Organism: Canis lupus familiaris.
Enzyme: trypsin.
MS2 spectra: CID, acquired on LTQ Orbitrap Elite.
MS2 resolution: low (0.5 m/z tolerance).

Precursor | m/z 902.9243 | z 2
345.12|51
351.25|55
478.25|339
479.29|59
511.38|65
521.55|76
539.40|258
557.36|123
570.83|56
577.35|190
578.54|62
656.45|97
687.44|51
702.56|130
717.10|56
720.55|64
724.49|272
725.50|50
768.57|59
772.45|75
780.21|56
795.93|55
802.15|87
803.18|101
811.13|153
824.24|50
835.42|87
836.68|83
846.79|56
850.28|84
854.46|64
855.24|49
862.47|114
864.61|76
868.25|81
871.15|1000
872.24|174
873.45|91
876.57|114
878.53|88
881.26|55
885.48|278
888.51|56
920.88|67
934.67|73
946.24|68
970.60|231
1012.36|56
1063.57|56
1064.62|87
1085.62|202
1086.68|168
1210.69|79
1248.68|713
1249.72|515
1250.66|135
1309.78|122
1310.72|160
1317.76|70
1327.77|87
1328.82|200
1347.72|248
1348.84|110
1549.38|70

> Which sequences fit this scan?
ALDGTVYDVM[Oxidation]FVSTDR, probability 99%

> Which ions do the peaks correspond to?
  478.25 y4
  577.35 y5 +V
  724.49 y6 +F
  970.60 y8 +VM[Oxidation]
  1085.62 y9 +D
  1248.68 y10 +Y
  1347.72 y11 +V
  811.13 y14^2 +DGT
  557.36 b6
  720.55 b7 +Y
  835.42 b8 +D
  934.67 b9 +V
  1327.77 b12 +M[Oxidation]FV
  854.46 y7-17
  802.15 y14-18^2
  539.40 b6-18
  702.56 b7-18
  1063.57 b10-18
  1210.69 b11-18
  1309.78 b12-18
  479.29 y4+i
  578.54 y5+i
  725.50 y6+i
  1086.68 y9+i
  1249.72 y10+i
  1348.84 y11+i

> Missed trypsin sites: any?
No, none.

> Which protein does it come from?
Semaphorin-4D (SEMA4D, A0A8C0PKB4), residues 681 to 696.